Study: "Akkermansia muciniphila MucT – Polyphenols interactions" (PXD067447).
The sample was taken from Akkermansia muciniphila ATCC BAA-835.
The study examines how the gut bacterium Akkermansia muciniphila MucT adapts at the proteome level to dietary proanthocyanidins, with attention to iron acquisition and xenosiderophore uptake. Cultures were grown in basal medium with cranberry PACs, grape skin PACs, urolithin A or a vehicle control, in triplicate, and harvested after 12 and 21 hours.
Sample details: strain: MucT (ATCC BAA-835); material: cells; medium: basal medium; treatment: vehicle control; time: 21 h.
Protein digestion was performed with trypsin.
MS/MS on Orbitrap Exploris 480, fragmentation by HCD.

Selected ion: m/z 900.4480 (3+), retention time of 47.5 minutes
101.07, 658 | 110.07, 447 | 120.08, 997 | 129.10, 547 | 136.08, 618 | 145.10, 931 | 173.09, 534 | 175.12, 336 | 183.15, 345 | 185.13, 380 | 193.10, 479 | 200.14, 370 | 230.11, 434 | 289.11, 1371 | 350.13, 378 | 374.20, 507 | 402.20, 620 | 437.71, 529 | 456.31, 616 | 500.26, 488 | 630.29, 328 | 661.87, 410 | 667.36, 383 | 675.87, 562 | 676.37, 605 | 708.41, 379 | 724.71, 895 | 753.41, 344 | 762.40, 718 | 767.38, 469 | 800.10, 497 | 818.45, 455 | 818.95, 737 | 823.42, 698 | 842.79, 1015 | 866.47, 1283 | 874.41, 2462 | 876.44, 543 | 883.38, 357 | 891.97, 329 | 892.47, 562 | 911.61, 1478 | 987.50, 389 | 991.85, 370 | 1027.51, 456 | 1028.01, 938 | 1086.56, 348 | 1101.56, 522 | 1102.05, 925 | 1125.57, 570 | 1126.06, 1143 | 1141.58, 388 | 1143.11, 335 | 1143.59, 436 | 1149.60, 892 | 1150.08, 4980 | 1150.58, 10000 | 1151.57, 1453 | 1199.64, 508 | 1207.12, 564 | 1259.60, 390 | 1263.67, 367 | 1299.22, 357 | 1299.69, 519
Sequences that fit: {"SSNLPFSTDDMRVVLVDDVLYTGR": "fairly high"}
Mass error: -1.9 ppm; Backbone bonds with an ion: 7 of 23; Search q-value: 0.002; Measured neutral mass: 2698.322 Da
Peaks accounted for: imm F 120.08; imm Y 136.08; y_1 175.12; b_3 289.11; a_4 374.20; b_4 402.20; y_6 708.41; y_14(2+) 818.45; y_14(2+)+i 818.95; y_7 823.42; y_18(2+) 1027.51; y_18(2+)+i 1028.01